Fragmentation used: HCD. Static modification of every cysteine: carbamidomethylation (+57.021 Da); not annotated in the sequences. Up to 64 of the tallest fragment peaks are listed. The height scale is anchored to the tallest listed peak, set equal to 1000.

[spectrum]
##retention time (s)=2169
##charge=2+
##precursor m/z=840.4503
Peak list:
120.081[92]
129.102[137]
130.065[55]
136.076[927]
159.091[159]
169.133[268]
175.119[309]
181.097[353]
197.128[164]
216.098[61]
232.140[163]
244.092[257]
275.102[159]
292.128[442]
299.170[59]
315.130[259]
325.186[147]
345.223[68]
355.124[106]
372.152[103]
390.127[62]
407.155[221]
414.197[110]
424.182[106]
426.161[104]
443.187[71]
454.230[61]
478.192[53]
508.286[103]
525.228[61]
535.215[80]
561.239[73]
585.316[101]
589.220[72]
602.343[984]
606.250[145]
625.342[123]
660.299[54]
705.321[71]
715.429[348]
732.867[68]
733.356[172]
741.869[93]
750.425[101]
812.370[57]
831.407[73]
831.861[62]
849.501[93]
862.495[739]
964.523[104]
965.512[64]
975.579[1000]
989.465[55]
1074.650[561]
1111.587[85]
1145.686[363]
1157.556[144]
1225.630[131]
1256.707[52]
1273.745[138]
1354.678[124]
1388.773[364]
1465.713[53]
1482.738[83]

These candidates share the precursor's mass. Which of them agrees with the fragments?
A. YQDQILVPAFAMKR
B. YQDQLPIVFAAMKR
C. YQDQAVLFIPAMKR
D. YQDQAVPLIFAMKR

Result: C, YQDQAVLFIPAMKR. Matching the b and y ions to the spectrum gives 7 for A, 7 for B, 14 for C and 11 for D.

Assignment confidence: 0.99
Labelled peaks: 120.081 = F immonium, 136.076 = Y immonium, 175.119 = y1, 216.098 = int. QD-CO, 244.092 = int. QD, 275.102 = b2-NH3, 292.128 = b2, 299.170 = int. QAV, 315.130 = int. DQA, 372.152 = int. QDQ, 390.127 = b3-NH3, 407.155 = b3, 414.197 = int. DQAV, 443.187 = int. QDQA, 535.215 = b4, 585.316 = y5-NH3, 589.220 = b5-NH3, 602.343 = y5, 606.250 = b5, 705.321 = b6, 715.429 = y6, 862.495 = y7, 975.579 = y8, 1074.650 = y9, 1145.686 = y10, 1256.707 = y11-NH3, 1273.745 = y11, 1388.773 = y12